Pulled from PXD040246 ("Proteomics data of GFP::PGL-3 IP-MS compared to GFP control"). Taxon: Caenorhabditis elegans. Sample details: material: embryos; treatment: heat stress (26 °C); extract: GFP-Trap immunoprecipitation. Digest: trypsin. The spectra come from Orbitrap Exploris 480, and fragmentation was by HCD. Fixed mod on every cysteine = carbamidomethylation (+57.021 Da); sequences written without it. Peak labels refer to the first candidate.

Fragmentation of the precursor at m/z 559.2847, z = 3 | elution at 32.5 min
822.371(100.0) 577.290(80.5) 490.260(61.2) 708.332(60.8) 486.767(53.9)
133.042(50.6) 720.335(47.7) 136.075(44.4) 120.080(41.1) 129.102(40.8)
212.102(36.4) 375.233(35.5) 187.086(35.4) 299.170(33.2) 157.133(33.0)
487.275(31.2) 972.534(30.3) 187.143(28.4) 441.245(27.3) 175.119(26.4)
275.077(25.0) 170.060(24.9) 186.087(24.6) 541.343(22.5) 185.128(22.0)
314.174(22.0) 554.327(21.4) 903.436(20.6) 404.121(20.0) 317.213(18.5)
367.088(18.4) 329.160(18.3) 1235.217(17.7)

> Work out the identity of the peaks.
| m/z | ion |
|---|---|
| 175.12 | y1 +R |
| 375.23 | y3 +SI |
| 490.26 | y4 +D |
| 577.29 | y5 +S |
| 708.33 | y6 +M |
| 822.37 | y7 +N |
| 185.13 | b2 +LA |
| 441.25 | b4 +QQ |
| 554.33 | b5 +L |
| 157.13 | a2 |

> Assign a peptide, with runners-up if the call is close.
1. LAQQLQTANMSDSIR, probability 0.99

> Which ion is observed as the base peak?
The ion y7 accounts for m/z 822.371: the last 7 residues (NMSDSIR), charge 1+.

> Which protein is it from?
Cullin-associated NEDD8-dissociated protein 1 (cand-1, G5ED41), residues 849 to 863.

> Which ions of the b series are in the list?
b2, b4 and b5.